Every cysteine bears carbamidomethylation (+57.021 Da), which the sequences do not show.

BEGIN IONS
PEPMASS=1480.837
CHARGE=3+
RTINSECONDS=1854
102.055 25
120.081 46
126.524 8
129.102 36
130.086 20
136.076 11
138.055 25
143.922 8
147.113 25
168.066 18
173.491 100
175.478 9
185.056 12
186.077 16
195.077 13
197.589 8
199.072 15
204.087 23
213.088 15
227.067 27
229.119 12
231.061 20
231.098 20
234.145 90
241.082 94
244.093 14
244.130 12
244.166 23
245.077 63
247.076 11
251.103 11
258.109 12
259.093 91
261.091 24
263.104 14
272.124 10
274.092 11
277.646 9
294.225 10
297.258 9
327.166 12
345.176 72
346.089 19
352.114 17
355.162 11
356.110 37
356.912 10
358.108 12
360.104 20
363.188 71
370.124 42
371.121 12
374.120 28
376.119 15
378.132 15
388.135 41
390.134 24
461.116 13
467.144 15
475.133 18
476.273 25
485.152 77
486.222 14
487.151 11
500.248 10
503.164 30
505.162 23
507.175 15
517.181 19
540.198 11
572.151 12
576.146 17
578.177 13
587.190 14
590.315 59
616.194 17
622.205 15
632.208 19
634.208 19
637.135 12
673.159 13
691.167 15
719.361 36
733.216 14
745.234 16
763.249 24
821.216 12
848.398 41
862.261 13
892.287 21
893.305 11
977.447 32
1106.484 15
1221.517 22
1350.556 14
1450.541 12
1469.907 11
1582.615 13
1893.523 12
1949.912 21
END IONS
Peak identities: y1+ +K = 147.11 | y2+ +S = 234.15 | y3+ +E = 363.19 | y4+ +I = 476.27 | y5+ +N = 590.32 | y6+ +E = 719.36 | y7+ +E = 848.40 | y8+ +E = 977.45 | y9+ +E = 1106.48 | y10+ +D = 1221.52 | y11+ +E = 1350.56 | b2+ +EE = 259.09 | b3+ +E = 388.14 | b4+ +D = 503.16 | b5+ +M = 634.21 | b6+ +E = 763.25 | b7+ +E = 892.29 | y1-H2O+ = 129.10 | y1-NH3+ = 130.09 | y3-H2O+ = 345.18 | b2-H2O+ = 241.08 | b3-H2O+ = 370.12 | b4-H2O+ = 485.15 | b5-H2O+ = 616.19 | b6-H2O+ = 745.23 | a1+ = 102.06 | a2+ = 231.10 | internal ED-H2O = 227.07 | internal DD = 231.06 | internal EN = 244.09 | internal ED = 245.08 | internal DM = 247.08 | internal ME = 261.09 | internal FD = 263.10 | internal DGV = 272.12 | internal DDD = 346.09 | internal EED-H2O = 356.11 | internal EDM-H2O = 358.11 | internal DDE = 360.10 | internal EED = 374.12 | internal EDM = 376.12 | internal FDD = 378.13 | internal MEE = 390.13 | internal DDDD = 461.12 | internal DDDE = 475.13 | internal EENI = 486.22 | internal EEDM = 505.16 | internal FDDE = 507.18 | internal EEEE = 517.18 | imm(F) = 120.08
Proposed sequence: EEEDMEEEENDDDDDDDDEEDGVFDDEDEEEENIESK - 90%
Mods: none
Formula: C171H242N40O97S
Theoretical neutral mass: 4439.4954 Da
Bonds covered: 17 of 36
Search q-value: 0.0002
Protein's organism: Homo sapiens
Neutral mass: 4439.489 Da
Residues the ladder does not order: E8-D26

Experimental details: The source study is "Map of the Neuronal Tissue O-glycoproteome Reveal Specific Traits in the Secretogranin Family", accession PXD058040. The sample material stems from Homo sapiens. Conditions of this sample: strain: SH-SY5Y; material: conditioned culture medium (secretome); genotype: wild type; medium: serum-free RPMI. Proteolysis: trypsin. MS/MS on Orbitrap Fusion, fragmentation by HCD.